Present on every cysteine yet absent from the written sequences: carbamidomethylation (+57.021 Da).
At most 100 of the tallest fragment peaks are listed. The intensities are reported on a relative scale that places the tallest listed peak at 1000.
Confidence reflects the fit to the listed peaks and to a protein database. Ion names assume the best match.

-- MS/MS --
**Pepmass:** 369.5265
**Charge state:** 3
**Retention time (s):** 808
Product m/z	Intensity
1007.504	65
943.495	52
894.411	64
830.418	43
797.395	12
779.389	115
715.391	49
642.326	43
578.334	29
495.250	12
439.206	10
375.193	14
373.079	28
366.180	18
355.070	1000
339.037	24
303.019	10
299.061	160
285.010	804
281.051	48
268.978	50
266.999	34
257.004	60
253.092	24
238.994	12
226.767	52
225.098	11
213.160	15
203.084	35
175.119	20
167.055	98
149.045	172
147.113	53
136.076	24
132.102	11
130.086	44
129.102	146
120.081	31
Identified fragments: 129.102: y1-H2O, 779.389: y6, 1007.504: y8, 894.411: y7, 147.113: y1, 943.495: y8-CH4SO, 715.391: y6-CH4SO, 130.086: y1-NH3, 830.418: y7-CH4SO, 642.326: y5, 136.076: imm Y, 213.160: b2, 495.250: y8-H2O 2+
Potential peptides:
* VLDHGM(ox)YKK [90%]
PTMs: oxidation on M6
Molecular formula: C49H79N13O14S
Calculated monoisotopic mass: 1105.5590 Da
Precursor mass error: -1.2 ppm
Intensity explained: 21%
Bonds covered: 5 of 8
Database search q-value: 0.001
Measured neutral mass: 1105.558 Da
Order taken from the database: G5-K8

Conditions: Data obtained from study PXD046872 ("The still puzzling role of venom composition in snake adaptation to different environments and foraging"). Pooled venom per species (30 µg) reduced, alkylated, FASP trypsin digestion, StageTip C18 desalting; 100 ng injected in triplicate on PepMap Neo C18 nanoLC, Orbitrap Exploris 480, positive DDA top-20 HCD. Experimental condition: material: venom (pooled per species); extract: in-solution tryptic digest (FASP); setting: wild-caught, Amazon rainforest. Digestion enzyme: trypsin. MS instrument: Orbitrap Exploris 480.